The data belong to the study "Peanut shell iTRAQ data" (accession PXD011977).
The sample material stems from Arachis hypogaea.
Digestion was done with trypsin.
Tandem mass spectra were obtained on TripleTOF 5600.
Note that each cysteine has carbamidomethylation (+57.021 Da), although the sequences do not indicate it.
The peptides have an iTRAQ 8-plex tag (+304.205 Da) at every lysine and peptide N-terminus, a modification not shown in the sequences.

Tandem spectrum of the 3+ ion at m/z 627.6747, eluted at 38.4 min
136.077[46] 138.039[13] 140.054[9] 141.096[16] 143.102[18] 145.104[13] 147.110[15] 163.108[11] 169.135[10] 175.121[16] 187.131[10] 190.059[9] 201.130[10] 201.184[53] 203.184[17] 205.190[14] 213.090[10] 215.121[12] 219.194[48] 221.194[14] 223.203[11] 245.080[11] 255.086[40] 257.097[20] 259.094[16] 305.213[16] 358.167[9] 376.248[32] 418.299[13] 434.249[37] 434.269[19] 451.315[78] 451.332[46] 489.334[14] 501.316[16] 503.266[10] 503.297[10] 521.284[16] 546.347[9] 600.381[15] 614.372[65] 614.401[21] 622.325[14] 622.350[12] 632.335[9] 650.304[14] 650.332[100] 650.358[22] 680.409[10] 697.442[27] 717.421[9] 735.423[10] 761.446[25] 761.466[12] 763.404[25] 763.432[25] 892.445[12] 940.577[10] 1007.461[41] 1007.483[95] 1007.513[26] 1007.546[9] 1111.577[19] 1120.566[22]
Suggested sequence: ESEIEDLFYK
Estimated probability: 99%
Modifications: only the fixed ones
Chemical formula: C72[13C]14H133N17[15N]2O27
Calculated monoisotopic mass: 1880.0029 Da
Error: -0.3 ppm
Bonds covered: 9 of 9
Peak identities: 451.315 y1, 614.372 y2, 761.446 y3, 434.249 b1, 521.284 b2, 650.332 b3, 763.404 b4, 892.445 b5, 1007.483 b6, 1120.566 b7, 503.266 b2-H2O, 622.325 a3, 136.077 immonium Y, 305.213 tag ion